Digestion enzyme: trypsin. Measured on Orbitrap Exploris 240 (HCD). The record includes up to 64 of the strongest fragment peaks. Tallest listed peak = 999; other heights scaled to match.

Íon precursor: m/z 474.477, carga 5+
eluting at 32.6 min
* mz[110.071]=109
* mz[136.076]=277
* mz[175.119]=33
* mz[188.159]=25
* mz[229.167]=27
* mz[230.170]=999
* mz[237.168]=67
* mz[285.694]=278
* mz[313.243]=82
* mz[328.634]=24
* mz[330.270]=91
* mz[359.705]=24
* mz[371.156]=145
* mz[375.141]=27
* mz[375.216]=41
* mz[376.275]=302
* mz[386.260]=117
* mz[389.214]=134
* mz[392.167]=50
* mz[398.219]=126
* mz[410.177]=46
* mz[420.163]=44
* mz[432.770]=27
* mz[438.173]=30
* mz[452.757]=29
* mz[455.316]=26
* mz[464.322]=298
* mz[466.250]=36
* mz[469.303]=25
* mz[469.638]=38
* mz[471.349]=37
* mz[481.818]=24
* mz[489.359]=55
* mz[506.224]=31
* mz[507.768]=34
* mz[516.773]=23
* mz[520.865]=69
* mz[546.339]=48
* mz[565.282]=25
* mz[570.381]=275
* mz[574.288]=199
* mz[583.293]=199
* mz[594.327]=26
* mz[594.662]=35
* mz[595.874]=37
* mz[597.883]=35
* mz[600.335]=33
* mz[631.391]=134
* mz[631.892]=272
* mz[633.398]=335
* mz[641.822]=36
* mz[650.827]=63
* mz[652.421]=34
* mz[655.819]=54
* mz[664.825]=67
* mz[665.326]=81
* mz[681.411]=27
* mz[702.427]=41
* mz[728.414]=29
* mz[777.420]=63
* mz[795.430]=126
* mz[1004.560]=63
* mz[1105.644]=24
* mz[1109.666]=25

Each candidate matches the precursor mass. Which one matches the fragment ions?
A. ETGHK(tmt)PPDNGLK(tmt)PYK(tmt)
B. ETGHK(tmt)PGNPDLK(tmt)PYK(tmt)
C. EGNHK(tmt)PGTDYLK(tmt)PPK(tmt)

C. Counting the matched b and y ions gives 1 for A, 1 for B and 12 for C.

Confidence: 99%
Assignments: 110.07 (imm. H) | 136.08 (imm. Y) | 230.17 (intact tag) | 237.17 (y2²⁺) | 285.69 (y3²⁺) | 371.16 (internal PGTD) | 376.28 (y1) | 389.21 (b5-H2O²⁺) | 398.22 (b5²⁺) | 410.18 (a4) | 420.16 (b4-H2O) | 438.17 (b4) | 455.32 (y2-H2O) | 464.32 (y4²⁺) | 466.25 (b7-H2O²⁺) | 471.35 (internal LK(tmt)) | 516.77 (b8-H2O²⁺) | 520.87 (y5²⁺) | 570.38 (y3) | 574.29 (b9-H2O²⁺) | 583.29 (b9²⁺) | 600.34 (b12³⁺) | 655.82 (b10-H2O²⁺) | 664.83 (b10²⁺) | 665.33 (b10²⁺+i) | 777.42 (b5-H2O) | 795.43 (b5)